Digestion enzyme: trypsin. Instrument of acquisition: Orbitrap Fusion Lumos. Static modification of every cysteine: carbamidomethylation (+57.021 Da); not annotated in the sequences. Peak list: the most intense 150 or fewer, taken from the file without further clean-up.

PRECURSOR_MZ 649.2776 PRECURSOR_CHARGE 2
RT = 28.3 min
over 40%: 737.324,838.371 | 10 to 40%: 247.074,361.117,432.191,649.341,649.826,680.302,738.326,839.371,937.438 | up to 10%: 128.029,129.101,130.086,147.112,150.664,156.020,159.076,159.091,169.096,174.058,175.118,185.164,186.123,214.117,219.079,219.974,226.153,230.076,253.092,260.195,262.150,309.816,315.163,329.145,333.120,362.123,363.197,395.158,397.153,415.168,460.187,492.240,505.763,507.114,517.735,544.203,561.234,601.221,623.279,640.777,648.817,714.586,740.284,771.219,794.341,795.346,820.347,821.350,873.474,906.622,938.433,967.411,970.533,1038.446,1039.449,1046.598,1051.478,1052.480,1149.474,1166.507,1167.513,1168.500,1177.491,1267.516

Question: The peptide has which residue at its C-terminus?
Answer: Arginine, written R.

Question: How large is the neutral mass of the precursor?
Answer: It is 1296.541 Da, since (m/z − 1.00728) × 2 gives that value.

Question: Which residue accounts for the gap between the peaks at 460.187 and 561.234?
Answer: The gap equals 101.047 and corresponds to threonine (T), which has a residue mass of 101.048.

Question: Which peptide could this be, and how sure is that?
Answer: MDNVTGGMETSR
Estimated probability: 99%

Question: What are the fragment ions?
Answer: 838.371 y8 | 737.324 y7 | 361.117 b3 | 839.371 y8 iso1 | 247.074 b2 | 738.326 y7 iso1 | 937.438 y9 | 432.191 a4 | 680.302 y6 | 1051.478 y10 | 186.123 int. NV-CO | 1166.507 y11 | 363.197 y3 | 460.187 b4 | 938.433 y9 iso1 | 230.076 int. DN | 1052.480 y10 iso1 | 175.118 y1 | 219.079 a2 | 362.123 b3 iso1 | 623.279 y5 | 821.350 y8-NH3 | 492.240 y4 | 214.117 int. NV | 1167.513 y11 iso1 | 329.145 int. DNV | 262.150 y2 | 544.203 b5-NH3 | 1149.474 y11-NH3 | 315.163 int. NVT | 561.234 b5 | 601.221 b6-NH3 | 517.735 y10-NH3++ | 333.120 a3 | 159.076 int. TG

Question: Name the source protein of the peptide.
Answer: Collectin-12 (COLEC12, Q5KU26), residues 65 to 76.